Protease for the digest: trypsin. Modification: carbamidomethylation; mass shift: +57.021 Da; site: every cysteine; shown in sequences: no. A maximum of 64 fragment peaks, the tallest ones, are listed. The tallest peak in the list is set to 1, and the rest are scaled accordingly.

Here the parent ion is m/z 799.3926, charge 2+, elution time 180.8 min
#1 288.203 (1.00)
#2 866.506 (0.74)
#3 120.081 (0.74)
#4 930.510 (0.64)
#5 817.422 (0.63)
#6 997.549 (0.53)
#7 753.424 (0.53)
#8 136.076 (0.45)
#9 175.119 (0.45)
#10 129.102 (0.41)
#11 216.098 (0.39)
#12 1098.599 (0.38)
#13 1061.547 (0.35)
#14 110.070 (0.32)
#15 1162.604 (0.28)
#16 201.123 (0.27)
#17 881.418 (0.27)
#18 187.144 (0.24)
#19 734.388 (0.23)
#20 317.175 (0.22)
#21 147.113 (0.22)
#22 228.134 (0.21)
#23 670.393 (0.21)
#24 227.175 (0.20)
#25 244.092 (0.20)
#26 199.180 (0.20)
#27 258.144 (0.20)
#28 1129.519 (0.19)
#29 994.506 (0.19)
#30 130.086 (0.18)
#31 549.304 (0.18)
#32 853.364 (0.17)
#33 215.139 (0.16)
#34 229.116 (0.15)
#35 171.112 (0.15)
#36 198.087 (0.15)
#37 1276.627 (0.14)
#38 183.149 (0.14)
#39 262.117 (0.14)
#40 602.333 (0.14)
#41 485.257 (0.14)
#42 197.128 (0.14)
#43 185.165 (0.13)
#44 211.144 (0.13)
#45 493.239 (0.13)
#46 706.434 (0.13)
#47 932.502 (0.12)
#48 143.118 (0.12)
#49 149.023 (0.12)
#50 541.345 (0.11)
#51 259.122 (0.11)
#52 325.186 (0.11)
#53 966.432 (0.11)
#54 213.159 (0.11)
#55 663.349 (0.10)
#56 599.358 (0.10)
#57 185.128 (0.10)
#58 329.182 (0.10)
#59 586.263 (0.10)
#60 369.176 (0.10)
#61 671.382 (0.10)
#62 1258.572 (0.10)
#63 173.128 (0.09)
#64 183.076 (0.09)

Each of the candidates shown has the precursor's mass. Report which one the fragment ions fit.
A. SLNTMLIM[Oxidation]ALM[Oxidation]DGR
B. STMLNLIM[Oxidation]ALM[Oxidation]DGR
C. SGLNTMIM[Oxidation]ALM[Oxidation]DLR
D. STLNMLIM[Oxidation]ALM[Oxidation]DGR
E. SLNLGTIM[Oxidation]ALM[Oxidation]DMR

Answer: C

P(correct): 99%
Labelled peaks:
y1+ 175.119
b3+ 258.144
y2+ 288.203
b6-H2O+ 586.263
y5+ 663.349
y6+ 734.388
y7-CH4SO+ 817.422
y7+ 881.418
y8-CH4SO+ 930.510
y8+ 994.506
y9-CH4SO+ 1061.547